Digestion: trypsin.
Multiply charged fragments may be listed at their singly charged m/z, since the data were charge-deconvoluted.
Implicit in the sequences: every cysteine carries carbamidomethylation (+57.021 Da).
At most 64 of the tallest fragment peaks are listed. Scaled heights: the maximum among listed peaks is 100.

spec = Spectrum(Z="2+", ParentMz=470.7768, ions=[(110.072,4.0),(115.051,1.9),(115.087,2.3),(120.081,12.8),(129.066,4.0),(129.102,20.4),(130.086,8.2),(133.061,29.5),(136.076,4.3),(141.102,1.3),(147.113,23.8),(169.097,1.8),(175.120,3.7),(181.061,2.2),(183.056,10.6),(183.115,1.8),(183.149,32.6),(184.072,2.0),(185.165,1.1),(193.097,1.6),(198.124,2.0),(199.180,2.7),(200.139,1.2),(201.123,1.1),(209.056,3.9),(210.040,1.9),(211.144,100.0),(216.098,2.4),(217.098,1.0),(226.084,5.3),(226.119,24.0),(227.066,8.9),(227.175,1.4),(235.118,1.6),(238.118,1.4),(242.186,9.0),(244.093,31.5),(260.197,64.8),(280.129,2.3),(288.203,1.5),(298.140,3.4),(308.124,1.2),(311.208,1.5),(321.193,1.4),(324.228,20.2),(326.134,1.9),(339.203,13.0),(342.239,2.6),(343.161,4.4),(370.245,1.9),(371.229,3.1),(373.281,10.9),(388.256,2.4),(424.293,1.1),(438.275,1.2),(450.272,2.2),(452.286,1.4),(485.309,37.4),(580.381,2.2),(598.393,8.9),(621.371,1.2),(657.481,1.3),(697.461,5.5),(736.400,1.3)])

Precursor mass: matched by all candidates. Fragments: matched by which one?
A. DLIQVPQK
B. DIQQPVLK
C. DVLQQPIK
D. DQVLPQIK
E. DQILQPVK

Candidate D. b and y ions matched in the spectrum: 1 for A, 2 for B, 3 for C, 8 for D and 3 for E.

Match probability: 99%
Peak labels:
- y1-H2O+, 129.102
- y1-NH3+, 130.086
- y1+, 147.113
- a2+, 216.098
- b2-H2O+, 226.084
- b2-NH3+, 227.066
- y2-H2O+, 242.186
- b2+, 244.093
- y2+, 260.197
- b3-NH3+, 326.134
- internal LPQ, 339.203
- b3+, 343.161
- y3-H2O+, 370.245
- y3-NH3+, 371.229
- y3+, 388.256
- internal QVLP, 438.275
- internal LPQI, 452.286
- y4+, 485.309
- y5+, 598.393
- y6+, 697.461